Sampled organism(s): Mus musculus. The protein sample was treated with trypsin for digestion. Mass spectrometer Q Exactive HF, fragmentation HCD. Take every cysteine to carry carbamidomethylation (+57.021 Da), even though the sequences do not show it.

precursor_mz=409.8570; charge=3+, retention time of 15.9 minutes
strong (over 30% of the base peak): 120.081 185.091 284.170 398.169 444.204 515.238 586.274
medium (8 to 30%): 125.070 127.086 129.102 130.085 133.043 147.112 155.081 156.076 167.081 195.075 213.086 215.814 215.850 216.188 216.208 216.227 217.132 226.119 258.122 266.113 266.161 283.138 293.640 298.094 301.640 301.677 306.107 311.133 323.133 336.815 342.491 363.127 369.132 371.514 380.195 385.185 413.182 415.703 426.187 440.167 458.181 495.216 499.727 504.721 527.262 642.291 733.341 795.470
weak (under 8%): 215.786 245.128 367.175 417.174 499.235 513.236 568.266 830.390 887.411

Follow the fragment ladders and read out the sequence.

The neutral mass calculated from the precursor m/z 409.8570 and charge 3+ is 1226.549 Da.

The y-ion series, read from the C-terminus, with a start of 19.018 (water plus a proton):
y1 147.112: +128.094 = K
y2 284.170: +137.058 = H
y3 444.204: +160.034 = C(+57.02)
y4 515.238: +71.034 = A
y5 586.274: +71.036 = A
y6 733.341: +147.067 = F
y7 830.390: +97.049 = P
y8 887.411: +57.021 = G
Mass difference, last y ion to MH+: 340.15 = residues not identified by this step

The b-ion series, read from the N-terminus, with a start of 1.007 (one proton):
b2 213.086: +212.079 = a gap consistent with D + P
b4 398.169: +185.083 = a gap consistent with A + N, or G + Q
b5 495.216: +97.047 = P
b6 642.291: +147.075 = F

From b 213.086, y 887.411 and the neutral mass: 128.07 = Q

Combined: [212.079]QGPFAACHK. These steps give only the mass of each gap.

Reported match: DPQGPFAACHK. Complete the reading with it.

DP accounts for the 212.079 gap (calc. 212.080).
Whole peptide: calculated 1226.550 Da, measured 1226.549.

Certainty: 99%
Explained peaks:
imm. F	120.08
internal GP-CO	127.09
y1-H2O	129.10
y1-NH3	130.09
imm. C(cam)	133.04
y1	147.11
internal GP	155.08
a2	185.09
b2-H2O	195.08
b2	213.09
internal PF-CO	217.13
internal PQ	226.12
internal PF	245.13
y4^2	258.12
y2-H2O	266.16
internal PQG	283.14
y2	284.17
y5^2	293.64
internal CH	298.09
b3-H2O	323.13
y6^2	367.18
internal ACH	369.13
y10^3	371.51
b4	398.17
y7^2	415.70
y3-H2O	426.19
internal AACH	440.17
y3	444.20
b5	495.22
y9-NH3^2	499.73
y4	515.24
internal PQGPF	527.26
y5	586.27
b6	642.29
y6	733.34
y7	830.39
y8	887.41